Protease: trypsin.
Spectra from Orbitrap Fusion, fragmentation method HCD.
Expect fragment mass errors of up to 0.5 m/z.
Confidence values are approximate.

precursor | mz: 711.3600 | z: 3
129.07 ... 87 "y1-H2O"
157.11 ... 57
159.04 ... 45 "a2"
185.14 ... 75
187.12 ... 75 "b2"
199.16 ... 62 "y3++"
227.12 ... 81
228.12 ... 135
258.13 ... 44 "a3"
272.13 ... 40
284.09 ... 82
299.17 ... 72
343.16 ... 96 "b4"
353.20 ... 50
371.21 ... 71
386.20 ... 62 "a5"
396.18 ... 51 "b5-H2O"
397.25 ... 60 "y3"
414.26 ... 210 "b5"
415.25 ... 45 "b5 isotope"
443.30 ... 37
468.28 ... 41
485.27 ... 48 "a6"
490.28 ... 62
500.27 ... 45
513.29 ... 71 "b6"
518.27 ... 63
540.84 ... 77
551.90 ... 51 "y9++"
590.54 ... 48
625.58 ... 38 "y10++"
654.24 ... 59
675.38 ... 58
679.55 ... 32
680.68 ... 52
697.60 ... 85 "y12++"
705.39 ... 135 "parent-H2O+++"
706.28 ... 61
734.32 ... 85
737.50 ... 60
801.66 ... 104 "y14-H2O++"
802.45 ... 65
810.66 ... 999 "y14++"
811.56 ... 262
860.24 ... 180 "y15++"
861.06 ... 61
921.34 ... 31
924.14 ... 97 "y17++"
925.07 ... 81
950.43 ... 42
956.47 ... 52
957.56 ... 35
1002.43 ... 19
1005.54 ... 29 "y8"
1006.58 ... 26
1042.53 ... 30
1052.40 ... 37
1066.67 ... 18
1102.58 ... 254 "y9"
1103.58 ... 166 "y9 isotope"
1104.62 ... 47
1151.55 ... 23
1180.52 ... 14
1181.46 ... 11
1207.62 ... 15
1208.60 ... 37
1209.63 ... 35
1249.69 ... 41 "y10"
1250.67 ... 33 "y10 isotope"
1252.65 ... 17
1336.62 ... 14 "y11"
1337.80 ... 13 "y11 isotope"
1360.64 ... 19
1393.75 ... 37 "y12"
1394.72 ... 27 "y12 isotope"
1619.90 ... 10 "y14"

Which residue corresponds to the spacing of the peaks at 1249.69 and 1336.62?
The residue matching the gap of 86.93 is serine (S), residue mass 87.03.

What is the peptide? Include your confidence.
ADVGAVPEGSFPSTYKEHLK
Conf.: confident

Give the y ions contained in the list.
y3, y8, y9, y10, y11, y12, y14, y15 and y17.

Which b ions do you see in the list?
b2, b4, b5 and b6.

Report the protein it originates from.
Protein Shroom2 (Shroom2, A2ALU4), residues 687 to 706.